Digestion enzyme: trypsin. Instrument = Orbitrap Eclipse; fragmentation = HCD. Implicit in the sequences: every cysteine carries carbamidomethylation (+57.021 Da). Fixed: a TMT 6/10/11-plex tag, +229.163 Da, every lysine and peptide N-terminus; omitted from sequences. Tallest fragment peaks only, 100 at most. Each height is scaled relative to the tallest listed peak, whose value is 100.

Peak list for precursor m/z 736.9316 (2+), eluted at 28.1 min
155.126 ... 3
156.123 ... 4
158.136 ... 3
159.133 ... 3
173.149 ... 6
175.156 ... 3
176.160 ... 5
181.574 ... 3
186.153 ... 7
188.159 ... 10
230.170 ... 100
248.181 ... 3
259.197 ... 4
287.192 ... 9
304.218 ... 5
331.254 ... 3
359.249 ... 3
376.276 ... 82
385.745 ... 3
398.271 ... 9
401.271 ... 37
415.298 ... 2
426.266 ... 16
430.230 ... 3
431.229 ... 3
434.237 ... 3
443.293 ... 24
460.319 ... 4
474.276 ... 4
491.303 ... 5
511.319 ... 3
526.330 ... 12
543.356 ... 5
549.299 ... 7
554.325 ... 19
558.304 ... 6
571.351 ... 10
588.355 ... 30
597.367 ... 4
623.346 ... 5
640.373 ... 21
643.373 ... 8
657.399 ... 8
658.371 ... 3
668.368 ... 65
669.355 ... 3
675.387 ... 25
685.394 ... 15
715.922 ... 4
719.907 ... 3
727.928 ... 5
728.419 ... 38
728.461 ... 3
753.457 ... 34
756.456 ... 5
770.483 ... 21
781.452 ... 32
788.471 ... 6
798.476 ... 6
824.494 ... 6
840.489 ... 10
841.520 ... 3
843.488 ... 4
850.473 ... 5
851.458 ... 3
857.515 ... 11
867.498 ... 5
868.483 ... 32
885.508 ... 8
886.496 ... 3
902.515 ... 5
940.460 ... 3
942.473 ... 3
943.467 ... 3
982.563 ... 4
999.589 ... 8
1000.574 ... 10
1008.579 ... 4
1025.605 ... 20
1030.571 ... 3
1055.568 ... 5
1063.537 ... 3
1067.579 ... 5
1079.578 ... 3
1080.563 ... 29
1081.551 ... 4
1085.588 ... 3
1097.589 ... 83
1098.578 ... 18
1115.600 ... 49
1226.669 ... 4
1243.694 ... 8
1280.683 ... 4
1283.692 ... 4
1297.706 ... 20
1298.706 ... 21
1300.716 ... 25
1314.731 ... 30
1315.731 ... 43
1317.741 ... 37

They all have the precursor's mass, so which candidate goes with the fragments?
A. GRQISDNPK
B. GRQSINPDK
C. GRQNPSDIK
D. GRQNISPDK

D, i.e. GRQNISPDK. For the b and y ions, the match counts are 9 for A, 13 for B, 10 for C and 16 for D.

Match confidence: 99%
What each peak is: 230.170 intact tag, 259.197 a_1, 287.192 b_1, 359.249 y_1-NH3, 376.276 y_1, 415.298 a_2, 426.266 b_2-NH3, 443.293 b_2, 474.276 y_2-NH3, 491.303 y_2, 543.356 a_3, 549.299 b_8^2+, 554.325 b_3-NH3, 571.351 b_3, 588.355 y_3, 657.399 a_4, 668.368 b_4-NH3, 675.387 y_4, 685.394 b_4, 727.928 precursor-H2O^2+, 728.419 precursor-NH3^2+, 770.483 a_5, 781.452 b_5-NH3, 788.471 y_5, 798.476 b_5, 857.515 a_6, 867.498 b_6-H2O, 868.483 b_6-NH3, 885.508 b_6, 902.515 y_6, 982.563 b_7, 1030.571 y_7, 1079.578 b_8-H2O, 1080.563 b_8-NH3, 1097.589 b_8